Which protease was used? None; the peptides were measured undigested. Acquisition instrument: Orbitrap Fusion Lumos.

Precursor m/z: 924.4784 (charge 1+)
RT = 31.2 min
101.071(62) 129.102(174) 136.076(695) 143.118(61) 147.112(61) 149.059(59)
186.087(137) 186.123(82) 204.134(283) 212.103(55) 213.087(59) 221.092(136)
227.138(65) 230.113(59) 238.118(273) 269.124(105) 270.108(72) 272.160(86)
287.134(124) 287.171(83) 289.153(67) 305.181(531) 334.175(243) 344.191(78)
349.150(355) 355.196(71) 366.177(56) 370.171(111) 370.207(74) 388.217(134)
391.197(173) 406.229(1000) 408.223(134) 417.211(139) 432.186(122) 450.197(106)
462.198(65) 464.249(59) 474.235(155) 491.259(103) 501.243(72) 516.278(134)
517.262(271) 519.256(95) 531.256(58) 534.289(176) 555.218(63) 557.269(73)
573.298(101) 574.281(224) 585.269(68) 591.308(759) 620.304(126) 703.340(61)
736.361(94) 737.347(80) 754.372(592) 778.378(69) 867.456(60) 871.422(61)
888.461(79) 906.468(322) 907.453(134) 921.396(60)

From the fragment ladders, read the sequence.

Precursor m/z 924.4784 at 1+ works out to 923.471 Da neutral mass.

y series, C-terminal end first, starting from the mass of water plus a proton (19.018):
y1 147.112: +128.094 = K
y2 204.134: +57.022 = G
y3 305.181: +101.047 = T
y4 406.229: +101.048 = T
y5 534.289: +128.060 = Q
y6 591.308: +57.019 = G
y7 754.372: +163.064 = Y
y8 867.456: +113.084 = L/I
What remains between the final y ion and the whole peptide (MH+)? 57.02 = G

b ladder as read from the N-terminus, with a proton (1.007) as the base:
b? 334.175: +333.168 = a gap (could be F + W, in either order)
b? 391.197: +57.022 = G
b? 519.256: +128.059 = Q
b? 620.304: +101.048 = T
b? 778.378: +158.074 = a gap (could be A + S, or G + T, in either order)
Spacing between the final b ion and MH+ minus water: 128.09 = K

The matched peptide reads GLYGQTTGK and has a calculated mass of 923.471 Da. The ladders do not distinguish L from I.

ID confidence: firm
Labelled peaks: y1 at 147.112, y2 at 204.134, y3 at 305.181, y4 at 406.229, y5 at 534.289, y6 at 591.308, y7 at 754.372, y8 at 867.456, b3 at 334.175, b4 at 391.197, b5 at 519.256, b6 at 620.304, b8 at 778.378, y1-H2O at 129.102, y2-H2O at 186.123, y3-H2O at 287.171, y4-H2O at 388.217, y5-H2O at 516.278, y5-NH3 at 517.262, y6-H2O at 573.298, y6-NH3 at 574.281, y7-H2O at 736.361, y7-NH3 at 737.347, b5-H2O at 501.243, b7-H2O at 703.340, a2 at 143.118, a5 at 491.259, prec-H2O at 906.468, prec-NH3 at 907.453, GQ internal at 186.087, QT-H2O internal at 212.103, YG internal at 221.092, QT internal at 230.113, GQT-H2O internal at 269.124, GQT internal at 287.134, YGQ internal at 349.150, YGQT internal at 450.197, Imm-Q at 101.071, Imm-Y at 136.076